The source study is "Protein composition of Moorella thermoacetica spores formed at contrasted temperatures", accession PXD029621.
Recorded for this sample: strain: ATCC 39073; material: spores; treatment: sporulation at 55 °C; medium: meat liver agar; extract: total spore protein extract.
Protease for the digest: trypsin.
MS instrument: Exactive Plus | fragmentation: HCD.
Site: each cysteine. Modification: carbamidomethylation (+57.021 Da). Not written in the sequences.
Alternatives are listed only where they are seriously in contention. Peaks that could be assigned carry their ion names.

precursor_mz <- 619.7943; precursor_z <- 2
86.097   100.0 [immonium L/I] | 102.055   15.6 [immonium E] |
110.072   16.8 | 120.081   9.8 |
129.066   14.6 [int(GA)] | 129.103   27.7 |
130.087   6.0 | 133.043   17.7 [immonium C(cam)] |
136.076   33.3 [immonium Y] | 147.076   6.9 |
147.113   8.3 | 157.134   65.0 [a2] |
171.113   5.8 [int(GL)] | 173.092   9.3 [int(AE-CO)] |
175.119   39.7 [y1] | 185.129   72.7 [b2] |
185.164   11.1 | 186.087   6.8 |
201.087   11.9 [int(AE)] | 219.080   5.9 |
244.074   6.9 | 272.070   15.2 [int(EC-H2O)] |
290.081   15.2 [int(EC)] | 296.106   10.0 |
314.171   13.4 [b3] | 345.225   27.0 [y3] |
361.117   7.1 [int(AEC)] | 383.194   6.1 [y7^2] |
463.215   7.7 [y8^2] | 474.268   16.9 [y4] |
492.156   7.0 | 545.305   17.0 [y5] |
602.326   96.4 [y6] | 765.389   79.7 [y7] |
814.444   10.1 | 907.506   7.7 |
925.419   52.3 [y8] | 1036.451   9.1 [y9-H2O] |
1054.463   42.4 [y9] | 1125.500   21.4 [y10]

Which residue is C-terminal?
Arginine, R.

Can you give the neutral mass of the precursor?
From (m/z − 1.00728) × 2 we get 1237.574 Da.

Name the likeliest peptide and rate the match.
LAECYGAEGLR
How sure: very strong, 99%